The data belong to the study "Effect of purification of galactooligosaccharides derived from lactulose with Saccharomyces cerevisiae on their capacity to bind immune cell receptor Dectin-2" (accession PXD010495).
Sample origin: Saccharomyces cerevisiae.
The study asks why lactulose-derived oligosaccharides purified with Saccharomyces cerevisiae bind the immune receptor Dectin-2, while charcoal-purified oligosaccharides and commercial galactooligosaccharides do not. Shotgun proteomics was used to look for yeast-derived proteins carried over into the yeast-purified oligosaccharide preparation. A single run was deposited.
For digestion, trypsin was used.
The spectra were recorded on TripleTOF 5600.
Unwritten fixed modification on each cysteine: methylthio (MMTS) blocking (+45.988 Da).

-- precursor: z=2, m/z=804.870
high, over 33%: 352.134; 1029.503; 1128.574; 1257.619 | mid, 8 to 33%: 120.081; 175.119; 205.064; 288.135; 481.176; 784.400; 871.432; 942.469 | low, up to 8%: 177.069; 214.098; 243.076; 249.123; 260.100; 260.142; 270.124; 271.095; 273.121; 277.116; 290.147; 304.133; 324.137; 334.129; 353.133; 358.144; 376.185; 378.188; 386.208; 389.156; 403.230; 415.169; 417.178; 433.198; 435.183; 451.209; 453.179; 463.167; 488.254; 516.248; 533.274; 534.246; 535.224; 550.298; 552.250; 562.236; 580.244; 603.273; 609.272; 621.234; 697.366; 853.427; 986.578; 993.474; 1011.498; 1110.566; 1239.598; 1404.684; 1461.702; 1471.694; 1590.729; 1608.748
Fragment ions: y1 = 175.119, y2 = 290.147, y3 = 403.230, y4 = 550.298, y5 = 697.366, y6 = 784.400, y7 = 871.432, y8 = 942.469, y9 = 1029.503, y10 = 1128.574, y11 = 1257.619, y12 = 1404.684, y13 = 1461.702, b2 = 205.064, b3 = 352.134, b4 = 481.176, b5 = 580.244, y2-NH3 = 273.121, y3-NH3 = 386.208, y4-NH3 = 533.274, y7-H2O = 853.427, y9-H2O = 1011.498, y10-H2O = 1110.566, y11-H2O = 1239.598, b3-CH4SO = 288.135, b4-CH4SO = 417.178, b4-H2O = 463.167, b5-CH4SO = 516.248, b5-H2O = 562.236, a2 = 177.069, a3 = 324.137, a4 = 453.179, a5 = 552.250, prec = 1608.748, internal FE-CO = 249.123, internal FE = 277.116, internal FEV = 376.185, imm(F) = 120.081
Call: M[+15.9949]GFEVSASSFFLDR
Confidence: secure, 99%
Modifications: oxidation on M1; Explained intensity: 87%; Bonds covered: 13 of 13; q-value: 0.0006; Source protein: Invertase 2 (SUC2, P00724); Position in protein: 427-440; Taxon: Saccharomyces cerevisiae; Residues the ladder does not order: none